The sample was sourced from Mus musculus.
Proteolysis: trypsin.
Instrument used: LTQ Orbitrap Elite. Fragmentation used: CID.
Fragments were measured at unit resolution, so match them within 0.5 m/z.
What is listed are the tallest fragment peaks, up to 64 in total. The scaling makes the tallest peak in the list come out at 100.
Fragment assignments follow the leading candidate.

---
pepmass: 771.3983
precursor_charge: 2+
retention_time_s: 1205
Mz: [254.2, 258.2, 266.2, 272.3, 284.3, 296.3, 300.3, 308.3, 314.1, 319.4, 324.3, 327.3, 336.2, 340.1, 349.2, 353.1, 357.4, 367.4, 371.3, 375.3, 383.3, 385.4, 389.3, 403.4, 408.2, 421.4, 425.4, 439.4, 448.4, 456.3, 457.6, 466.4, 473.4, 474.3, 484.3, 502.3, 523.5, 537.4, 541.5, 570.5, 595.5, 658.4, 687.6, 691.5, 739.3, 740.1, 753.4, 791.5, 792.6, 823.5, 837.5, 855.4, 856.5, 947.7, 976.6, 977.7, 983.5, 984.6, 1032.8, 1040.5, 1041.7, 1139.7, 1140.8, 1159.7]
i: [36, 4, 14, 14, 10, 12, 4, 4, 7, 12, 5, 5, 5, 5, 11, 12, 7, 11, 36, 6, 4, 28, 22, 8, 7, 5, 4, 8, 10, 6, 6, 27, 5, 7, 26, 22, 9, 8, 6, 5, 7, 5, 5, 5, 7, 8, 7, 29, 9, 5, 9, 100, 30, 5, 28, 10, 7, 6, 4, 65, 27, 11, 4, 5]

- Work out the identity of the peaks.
  319.4  y3 +TAK
448.4  y4 +E
595.5  y5 +M[Oxidation]
855.4  y7 +PY
983.5  y8 +K
1040.5  y9 +G
1139.7  y10 +V
570.5  y10++
403.4  b4
502.3  b5 +V
687.6  b7 +GK
947.7  b9 +PY
837.5  y7-H2O
284.3  b3-H2O
385.4  b4-H2O
484.3  b5-H2O
541.5  b6-H2O
375.3  a4
856.5  y7 isotope
984.6  y8 isotope
1041.7  y9 isotope
1140.8  y10 isotope

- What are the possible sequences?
  1. ISTTVGKPYM[Oxidation]ETAK (0.99)

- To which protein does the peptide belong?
  Actin-like protein 7A (Actl7a, Q9QY84), residues 100 to 113.

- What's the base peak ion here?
  m/z 855.4 represents y7, namely the last 7 residues (PYMETAK), charge 1+.

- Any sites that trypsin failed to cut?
  Zero missed sites.